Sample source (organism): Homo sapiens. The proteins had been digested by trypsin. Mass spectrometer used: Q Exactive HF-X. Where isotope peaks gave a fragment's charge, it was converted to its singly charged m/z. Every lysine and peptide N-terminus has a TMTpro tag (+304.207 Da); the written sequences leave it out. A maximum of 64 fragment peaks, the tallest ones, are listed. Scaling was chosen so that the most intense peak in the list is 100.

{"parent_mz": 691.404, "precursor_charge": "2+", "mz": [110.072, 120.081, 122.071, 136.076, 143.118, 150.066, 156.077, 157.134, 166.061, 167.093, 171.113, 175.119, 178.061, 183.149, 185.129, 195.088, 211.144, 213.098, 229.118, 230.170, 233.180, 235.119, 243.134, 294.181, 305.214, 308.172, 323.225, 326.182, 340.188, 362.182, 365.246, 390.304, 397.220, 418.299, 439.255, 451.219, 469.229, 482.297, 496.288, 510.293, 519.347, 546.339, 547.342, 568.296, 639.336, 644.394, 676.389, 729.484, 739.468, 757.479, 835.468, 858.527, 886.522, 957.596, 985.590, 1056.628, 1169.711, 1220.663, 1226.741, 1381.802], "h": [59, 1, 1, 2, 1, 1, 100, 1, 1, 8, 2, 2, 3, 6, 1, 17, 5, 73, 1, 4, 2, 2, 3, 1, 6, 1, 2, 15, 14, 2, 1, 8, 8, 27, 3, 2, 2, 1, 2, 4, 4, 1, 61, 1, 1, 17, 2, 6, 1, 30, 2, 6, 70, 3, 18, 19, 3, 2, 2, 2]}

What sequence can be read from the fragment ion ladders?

Precursor (2+) at m/z 691.404: neutral mass 1380.793 Da.

Reading the y ions from the C-terminus, with water plus a proton (19.018) as the start:
y1 156.077: +137.059 = H
y2 213.098: +57.021 = G
y3 326.182: +113.084 = L/I
y4 397.220: +71.038 = A
y5 496.288: +99.068 = V
y 835.468: +339.180 = a stretch that the mass alone does not identify
Final y -> MH+: 546.33 = perhaps E + L/I, after taking off the terminal +304.21 (order unknown)

Starting from a proton (1.007), the b series reads from the N-terminus:
b1 418.299: +417.292 = L/I with the terminal +304.21
b2 547.342: +129.043 = E
b3 644.394: +97.052 = P
b4 757.479: +113.085 = L/I
b5 886.522: +129.043 = E
b6 985.590: +99.068 = V
b7 1056.628: +71.038 = A
b8 1169.711: +113.083 = L/I
b9 1226.741: +57.030 = G
Remaining mass between the last b ion and MH+ - H2O: 137.05 = H

The peptide comes out as IEPLEVALGH, calculated mass 1380.794 Da. These steps cannot tell L from I.

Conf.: secure
Annotation: H immonium (110.072); internal VA-CO (143.118); y1 (156.077); internal AL-CO (157.134); internal VA (171.113); internal PL-CO (183.149); internal AL (185.129); y2-H2O (195.088); internal PL (211.144); y2 (213.098); internal EV (229.118); internal LE (243.134); tag ion (305.214); y3-H2O (308.172); y3 (326.182); internal EPL (340.188); a1 (390.304); y4 (397.220); b1 (418.299); internal PLEV (439.255); internal EPLE (469.229); y5 (496.288); internal PLEVA (510.293); a2 (519.347); b2 (547.342); b3 (644.394); a4 (729.484); b4-H2O (739.468); b4 (757.479); y8 (835.468); a5 (858.527); b5 (886.522); a6 (957.596); b6 (985.590); b7 (1056.628); b8 (1169.711); b9 (1226.741); precursor (1381.802)